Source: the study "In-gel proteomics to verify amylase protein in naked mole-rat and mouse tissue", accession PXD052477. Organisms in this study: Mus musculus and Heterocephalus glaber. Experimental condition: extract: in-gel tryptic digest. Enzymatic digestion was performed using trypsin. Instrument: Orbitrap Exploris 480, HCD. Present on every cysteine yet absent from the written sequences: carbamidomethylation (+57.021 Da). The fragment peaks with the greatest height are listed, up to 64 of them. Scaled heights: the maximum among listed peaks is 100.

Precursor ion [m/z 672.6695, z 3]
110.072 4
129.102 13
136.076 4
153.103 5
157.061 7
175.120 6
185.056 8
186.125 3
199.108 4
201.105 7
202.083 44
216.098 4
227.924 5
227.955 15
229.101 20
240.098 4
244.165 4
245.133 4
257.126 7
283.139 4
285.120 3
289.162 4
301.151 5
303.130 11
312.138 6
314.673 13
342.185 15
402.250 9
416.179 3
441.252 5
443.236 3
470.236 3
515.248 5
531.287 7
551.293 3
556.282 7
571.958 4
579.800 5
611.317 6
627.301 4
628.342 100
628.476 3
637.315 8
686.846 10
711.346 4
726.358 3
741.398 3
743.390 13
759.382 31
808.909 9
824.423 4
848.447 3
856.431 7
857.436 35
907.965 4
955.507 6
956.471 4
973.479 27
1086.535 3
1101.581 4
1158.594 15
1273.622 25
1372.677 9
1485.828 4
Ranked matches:
* SNTPMLVDGKDVMPEINR | 0.99
Modified residues: none; Calculated monoisotopic mass: 2014.9816 Da; Intensity explained: 78%; Neutral mass: 2014.987 Da; Residues whose order the peaks leave open: S1-N2, M5-L6, D11-V12
Peak assignments:
mz,ion
628.342,y5
202.083,b2
857.436,y15(2+)
759.382,y6
973.479,y8
1273.622,y11
229.101,internal-PM
342.185,internal-PML
1158.594,y10
314.673,y5(2+)
303.130,b3
686.846,y12(2+)
402.250,y3
808.909,y14(2+)
1372.677,y12
185.056,b2-17
637.315,y11(2+)
201.105,internal-PM-28
556.282,internal-PMLVD
531.287,y4
175.120,y1
611.317,y5-17
441.252,internal-PMLV
579.800,y10(2+)
301.151,internal-DGK
907.965,y16(2+)
289.162,y2
571.958,y15(3+)
245.133,internal-ML
1101.581,y9
199.108,internal-TP
956.471,y17-17(2+)
216.098,internal-NT
551.293,y9(2+)
416.179,internal-DGKD
186.125,internal-GK
285.120,b3-18
443.236,internal-TPML
726.358,b7-17